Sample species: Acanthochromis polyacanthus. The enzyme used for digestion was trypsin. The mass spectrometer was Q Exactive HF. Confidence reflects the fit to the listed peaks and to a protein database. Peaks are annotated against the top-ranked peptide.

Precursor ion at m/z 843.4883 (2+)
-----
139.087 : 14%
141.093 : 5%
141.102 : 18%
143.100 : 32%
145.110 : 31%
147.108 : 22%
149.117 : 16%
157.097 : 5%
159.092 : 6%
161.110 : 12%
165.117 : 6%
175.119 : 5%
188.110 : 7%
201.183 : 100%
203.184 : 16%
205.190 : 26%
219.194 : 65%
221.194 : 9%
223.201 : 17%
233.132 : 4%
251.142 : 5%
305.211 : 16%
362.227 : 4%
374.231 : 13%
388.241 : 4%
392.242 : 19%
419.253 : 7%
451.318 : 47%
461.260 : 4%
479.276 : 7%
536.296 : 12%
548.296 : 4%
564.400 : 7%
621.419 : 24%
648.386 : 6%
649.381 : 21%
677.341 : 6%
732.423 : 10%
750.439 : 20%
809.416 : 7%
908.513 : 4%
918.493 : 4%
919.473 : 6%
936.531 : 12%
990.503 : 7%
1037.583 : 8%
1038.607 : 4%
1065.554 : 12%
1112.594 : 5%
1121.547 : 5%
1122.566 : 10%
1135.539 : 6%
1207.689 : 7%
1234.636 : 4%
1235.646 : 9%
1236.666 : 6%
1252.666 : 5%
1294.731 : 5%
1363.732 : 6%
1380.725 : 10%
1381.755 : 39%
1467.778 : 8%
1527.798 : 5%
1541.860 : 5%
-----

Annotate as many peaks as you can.
159.09	immonium W
305.21	cleaved tag
392.24	b(1)
451.32	y(1)
461.26	b(2)-H2O
479.28	b(2)
536.30	b(3)
564.40	y(2)
621.42	y(3)
649.38	b(4)
732.42	b(5)-H2O
750.44	b(5)
918.49	b(6)-H2O
936.53	y(5)
1037.58	y(6)
1065.55	b(7)
1122.57	b(8)
1207.69	y(8)
1235.65	b(9)
1294.73	y(9)

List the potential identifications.
[iTRAQ8plex]-SSGLTWEGLK[iTRAQ8plex]
Reliability: 0.99

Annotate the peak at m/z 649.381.
m/z 649.381 is labelled b(4), which refers to the first 4 residues (SSGL), charge 1+.

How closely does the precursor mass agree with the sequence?
The calculated m/z is 843.4877, so the error is +0.7 ppm.

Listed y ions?
y1, y2, y3, y5, y6, y8 and y9.

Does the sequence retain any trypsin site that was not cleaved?
There are none.